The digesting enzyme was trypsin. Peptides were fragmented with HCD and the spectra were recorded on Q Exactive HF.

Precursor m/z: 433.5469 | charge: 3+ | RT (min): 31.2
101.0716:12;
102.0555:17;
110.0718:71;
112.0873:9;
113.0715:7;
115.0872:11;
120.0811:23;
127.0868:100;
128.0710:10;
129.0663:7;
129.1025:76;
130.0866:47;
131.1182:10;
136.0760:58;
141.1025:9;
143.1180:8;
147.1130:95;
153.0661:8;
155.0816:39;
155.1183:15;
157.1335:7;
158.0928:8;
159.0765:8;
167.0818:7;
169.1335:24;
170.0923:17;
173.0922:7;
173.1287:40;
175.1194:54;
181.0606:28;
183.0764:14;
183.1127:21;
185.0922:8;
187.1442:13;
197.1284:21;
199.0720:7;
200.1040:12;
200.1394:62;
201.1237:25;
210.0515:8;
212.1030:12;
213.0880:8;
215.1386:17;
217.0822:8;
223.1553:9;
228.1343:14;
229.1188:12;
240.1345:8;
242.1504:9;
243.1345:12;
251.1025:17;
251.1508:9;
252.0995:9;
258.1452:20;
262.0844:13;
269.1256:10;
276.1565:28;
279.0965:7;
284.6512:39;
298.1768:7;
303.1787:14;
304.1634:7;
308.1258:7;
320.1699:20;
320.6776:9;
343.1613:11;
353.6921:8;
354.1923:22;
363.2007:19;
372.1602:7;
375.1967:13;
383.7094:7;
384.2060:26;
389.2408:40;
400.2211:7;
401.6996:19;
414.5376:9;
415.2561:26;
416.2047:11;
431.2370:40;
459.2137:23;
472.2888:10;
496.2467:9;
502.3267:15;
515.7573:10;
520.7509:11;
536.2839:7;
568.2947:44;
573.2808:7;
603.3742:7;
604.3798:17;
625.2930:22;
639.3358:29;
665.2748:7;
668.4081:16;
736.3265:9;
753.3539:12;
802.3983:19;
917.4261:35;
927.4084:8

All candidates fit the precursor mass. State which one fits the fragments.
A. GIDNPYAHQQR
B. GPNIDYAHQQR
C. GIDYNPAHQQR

B
Per candidate, the matched b and y ions number 9 for A, 14 for B and 7 for C.

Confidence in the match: almost certain, 99%
Interpreted peaks: 175.12 y1, 303.18 y2, 431.24 y3, 568.29 y4, 284.65 y4²⁺, 639.34 y5, 320.17 y5²⁺, 802.40 y6, 401.70 y6²⁺, 917.43 y7, 459.21 y7²⁺, 515.76 y8²⁺, 414.54 y10³⁺, 155.08 b2, 269.13 b3, 158.09 y1-NH3, 252.10 b3-NH3, 127.09 a2, 343.16 internal NID, 101.07 immonium Q, 110.07 immonium H, 112.09 immonium R-NH3, 136.08 immonium Y